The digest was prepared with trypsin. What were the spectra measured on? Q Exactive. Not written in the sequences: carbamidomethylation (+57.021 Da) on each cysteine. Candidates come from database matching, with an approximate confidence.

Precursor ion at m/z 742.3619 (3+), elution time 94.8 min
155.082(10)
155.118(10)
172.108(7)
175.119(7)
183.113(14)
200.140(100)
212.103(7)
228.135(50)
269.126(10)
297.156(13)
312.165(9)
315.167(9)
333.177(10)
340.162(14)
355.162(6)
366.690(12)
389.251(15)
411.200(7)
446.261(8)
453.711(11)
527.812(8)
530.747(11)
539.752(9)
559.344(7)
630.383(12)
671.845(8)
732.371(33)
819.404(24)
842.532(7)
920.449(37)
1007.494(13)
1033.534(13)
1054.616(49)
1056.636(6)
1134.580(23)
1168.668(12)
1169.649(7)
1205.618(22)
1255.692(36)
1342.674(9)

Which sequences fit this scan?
{"GGPGAEDWLHATITSPMDITR": "almost certain, 99%"}

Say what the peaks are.
175.119 y1, 212.103 b3, 269.126 b4, 312.165 a5, 340.162 b5, 355.162 int(PGAE), 366.690 y6^2, 389.251 y3, 671.845 y12^2, 732.371 y6, 819.404 y7, 920.449 y8, 1007.494 y18^2, 1033.534 y9, 1134.580 y10, 1205.618 y11, 1342.674 y12
Likely also present: NISNPDVLALIGEK [z=2] - 228.135 b2, 315.167 b3, 333.177 y3, 446.261 y4, 559.344 y5, 630.383 y6, 842.532 y8, 1054.616 y10, 1255.692 y12